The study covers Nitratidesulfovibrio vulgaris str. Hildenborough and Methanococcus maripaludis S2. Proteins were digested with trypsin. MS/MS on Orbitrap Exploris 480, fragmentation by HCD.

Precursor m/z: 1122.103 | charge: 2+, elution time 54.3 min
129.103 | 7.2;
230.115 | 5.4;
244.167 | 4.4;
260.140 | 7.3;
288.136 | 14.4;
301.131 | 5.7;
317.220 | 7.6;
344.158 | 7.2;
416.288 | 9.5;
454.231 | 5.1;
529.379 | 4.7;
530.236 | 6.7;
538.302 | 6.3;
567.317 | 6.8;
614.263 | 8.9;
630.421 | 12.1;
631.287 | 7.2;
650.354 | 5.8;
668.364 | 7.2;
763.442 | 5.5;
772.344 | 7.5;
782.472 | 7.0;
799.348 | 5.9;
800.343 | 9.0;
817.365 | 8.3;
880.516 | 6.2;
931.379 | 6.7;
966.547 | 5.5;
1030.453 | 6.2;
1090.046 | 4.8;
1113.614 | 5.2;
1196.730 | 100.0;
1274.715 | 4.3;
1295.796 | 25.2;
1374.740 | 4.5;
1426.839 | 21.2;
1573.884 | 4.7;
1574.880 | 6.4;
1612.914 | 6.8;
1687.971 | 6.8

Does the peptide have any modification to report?
The answer is no.

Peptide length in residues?
19 residues.

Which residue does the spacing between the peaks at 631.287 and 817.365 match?
The spacing of 186.078 matches tryptophan (W), whose residue mass is 186.079.

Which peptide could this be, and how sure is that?
TWTQNWMVPENLITIVGLK
Conf.: 0.99

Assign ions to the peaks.
y1-H2O: 129.103
internal TQ: 230.115
a2: 260.140
b2: 288.136
internal NW: 301.131
y3: 317.220
internal TQN: 344.158
y4: 416.288
internal PENL: 454.231
y5: 529.379
internal WTQN: 530.236
internal PENLI: 567.317
b5-NH3: 614.263
y6: 630.421
b5: 631.287
internal PENLIT: 668.364
b6-H2O: 799.348
b6-NH3: 800.343
b6: 817.365
b7-NH3: 931.379
b8-NH3: 1030.453
y11: 1196.730
y12: 1295.796
y13: 1426.839
y14: 1612.914

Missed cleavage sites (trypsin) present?
No site was missed.